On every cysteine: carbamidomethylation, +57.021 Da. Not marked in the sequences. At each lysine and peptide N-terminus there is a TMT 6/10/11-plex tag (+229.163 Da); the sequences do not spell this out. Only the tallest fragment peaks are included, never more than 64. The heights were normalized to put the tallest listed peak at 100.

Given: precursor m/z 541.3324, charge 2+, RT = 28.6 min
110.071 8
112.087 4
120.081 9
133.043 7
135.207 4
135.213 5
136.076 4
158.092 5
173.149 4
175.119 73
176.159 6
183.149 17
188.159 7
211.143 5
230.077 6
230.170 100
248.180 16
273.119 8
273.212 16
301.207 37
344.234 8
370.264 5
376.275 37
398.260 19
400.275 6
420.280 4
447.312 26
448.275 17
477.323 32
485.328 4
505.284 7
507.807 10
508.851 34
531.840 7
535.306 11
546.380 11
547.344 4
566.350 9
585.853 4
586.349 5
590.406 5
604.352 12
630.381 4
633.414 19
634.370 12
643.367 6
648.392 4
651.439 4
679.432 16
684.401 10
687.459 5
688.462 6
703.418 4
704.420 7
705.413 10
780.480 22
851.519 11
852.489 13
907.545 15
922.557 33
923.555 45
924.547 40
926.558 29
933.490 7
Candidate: PAPAILDR (confidence 95%)
Molecular formula: C46[13C]4H85N12[15N]O13 | Mass error: +0.8 ppm | Share of listed intensity explained: 28%
Matched peaks:
m/z 112.087: R-NH3 immonium
m/z 158.092: y1-NH3
m/z 175.119: y1
m/z 230.170: intact tag
m/z 273.119: y2-NH3
m/z 370.264: a2
m/z 398.260: b2
m/z 566.350: b4
m/z 651.439: a5
m/z 679.432: b5
m/z 684.401: y6
m/z 907.545: b7

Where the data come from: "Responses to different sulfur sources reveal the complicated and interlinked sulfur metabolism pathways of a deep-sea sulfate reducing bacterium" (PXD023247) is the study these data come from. Taxonomy: Oceanidesulfovibrio marinus. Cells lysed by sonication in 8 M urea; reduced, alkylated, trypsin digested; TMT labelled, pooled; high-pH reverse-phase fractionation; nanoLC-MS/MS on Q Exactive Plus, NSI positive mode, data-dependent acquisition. Conditions of this sample: run type: fraction series; strain: CS1; material: cells. Enzyme used for proteolysis: trypsin. Setup: Q Exactive Plus, HCD.